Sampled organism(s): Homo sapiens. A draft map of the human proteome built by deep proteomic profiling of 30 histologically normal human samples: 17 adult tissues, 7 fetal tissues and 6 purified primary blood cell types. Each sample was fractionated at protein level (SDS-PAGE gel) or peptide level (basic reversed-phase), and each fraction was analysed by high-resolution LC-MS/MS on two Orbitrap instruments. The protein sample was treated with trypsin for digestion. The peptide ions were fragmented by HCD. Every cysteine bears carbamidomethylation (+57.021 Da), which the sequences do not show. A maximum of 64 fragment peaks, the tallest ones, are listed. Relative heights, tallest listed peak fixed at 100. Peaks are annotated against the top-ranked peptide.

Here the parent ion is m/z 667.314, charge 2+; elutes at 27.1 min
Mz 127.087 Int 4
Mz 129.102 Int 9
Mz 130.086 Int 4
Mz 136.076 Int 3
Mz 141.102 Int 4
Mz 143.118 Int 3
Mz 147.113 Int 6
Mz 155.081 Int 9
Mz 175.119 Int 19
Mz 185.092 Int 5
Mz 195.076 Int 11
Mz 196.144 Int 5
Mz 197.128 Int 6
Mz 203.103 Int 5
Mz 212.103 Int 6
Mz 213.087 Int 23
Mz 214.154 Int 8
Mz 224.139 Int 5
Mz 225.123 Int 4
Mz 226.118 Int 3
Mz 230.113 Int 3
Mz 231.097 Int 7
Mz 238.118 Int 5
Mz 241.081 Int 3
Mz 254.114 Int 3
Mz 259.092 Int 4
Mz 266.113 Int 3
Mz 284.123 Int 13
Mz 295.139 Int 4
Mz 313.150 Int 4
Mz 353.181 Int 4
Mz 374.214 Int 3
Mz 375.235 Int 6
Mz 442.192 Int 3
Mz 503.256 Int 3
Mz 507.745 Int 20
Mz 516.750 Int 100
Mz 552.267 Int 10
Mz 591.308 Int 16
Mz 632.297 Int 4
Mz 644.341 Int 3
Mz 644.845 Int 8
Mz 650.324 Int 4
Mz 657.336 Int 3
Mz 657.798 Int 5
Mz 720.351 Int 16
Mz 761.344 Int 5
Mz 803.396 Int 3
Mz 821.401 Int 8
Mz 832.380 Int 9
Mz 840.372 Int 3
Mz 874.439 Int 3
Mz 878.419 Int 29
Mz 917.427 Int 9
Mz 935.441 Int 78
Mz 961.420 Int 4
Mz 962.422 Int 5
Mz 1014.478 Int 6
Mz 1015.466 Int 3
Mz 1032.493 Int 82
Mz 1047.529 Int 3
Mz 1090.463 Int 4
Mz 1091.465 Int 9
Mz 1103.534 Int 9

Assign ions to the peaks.
y1 +R at 175.119; y3 +SL at 375.235; y5 +SQ[+0.9840] at 591.308; y6 +E at 720.351; y7 +T at 821.401; y8 +G at 878.419; y9 +G at 935.441; y10 +P at 1032.493; y10++ at 516.750; y11 +A at 1103.534; y11++ at 552.267; b2 +ET at 231.097; y9-H2O at 917.427; y10-H2O at 1014.478; y10-NH3 at 1015.466; y10-H2O++ at 507.745; b2-H2O at 213.087; b3-H2O at 284.123; a2 at 203.103; PG-CO internal at 127.087; PG internal at 155.081; PGG internal at 212.103; APG internal at 226.118; PGGT internal at 313.150; PGGTE internal at 442.192

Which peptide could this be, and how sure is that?
#1 ETAPGGTESQ[+0.9840]SLR [firm]

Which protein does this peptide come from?
Rho GTPase-activating protein 18 (ARHGAP18, Q8N392), residues 183 to 195.

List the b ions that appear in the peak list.
b2.

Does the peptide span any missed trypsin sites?
No.

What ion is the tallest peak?
The ion y10++ accounts for m/z 516.750: the last 10 residues (PGGTESQSLR), charge 2+.